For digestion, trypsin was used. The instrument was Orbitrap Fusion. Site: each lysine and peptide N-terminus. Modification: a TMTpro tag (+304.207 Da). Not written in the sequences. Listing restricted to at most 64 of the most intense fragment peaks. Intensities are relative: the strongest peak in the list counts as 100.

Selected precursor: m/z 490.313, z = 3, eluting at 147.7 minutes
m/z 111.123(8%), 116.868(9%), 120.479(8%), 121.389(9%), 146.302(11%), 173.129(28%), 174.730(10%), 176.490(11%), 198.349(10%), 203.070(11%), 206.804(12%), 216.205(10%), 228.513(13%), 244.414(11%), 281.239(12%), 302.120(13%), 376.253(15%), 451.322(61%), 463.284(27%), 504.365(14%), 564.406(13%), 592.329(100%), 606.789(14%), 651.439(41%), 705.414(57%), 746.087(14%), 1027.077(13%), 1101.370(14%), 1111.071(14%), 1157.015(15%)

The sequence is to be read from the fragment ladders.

The neutral mass is 1467.917 Da for the 3+ precursor at m/z 490.313.

y series from the C-terminal end, starting value H2O + H+ (19.018):
y1 451.322: +432.304 = K(+304.21)
y2 564.406: +113.084 = L/I
y3 651.439: +87.033 = S
Whole peptide (MH+) minus the last y ion: 817.49 = residues left unassigned

With a proton (1.007) as the starting point, the b ladder from the N-terminus reads:
b1 376.253: +375.246 = A with the terminal +304.21
b2 463.284: +87.031 = S
b3 592.329: +129.045 = E
b4 705.414: +113.085 = L/I

From b 705.414, y 651.439 and the neutral mass: 113.08 = L/I

Assigned peptide ASEILSLK, theoretical mass 1467.916 Da. Note that the steps do not separate L from I.

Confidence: 99%
Assignments: b(1) 376.253, y(1) 451.322, b(2) 463.284, y(2) 564.406, b(3) 592.329, y(3) 651.439, b(4) 705.414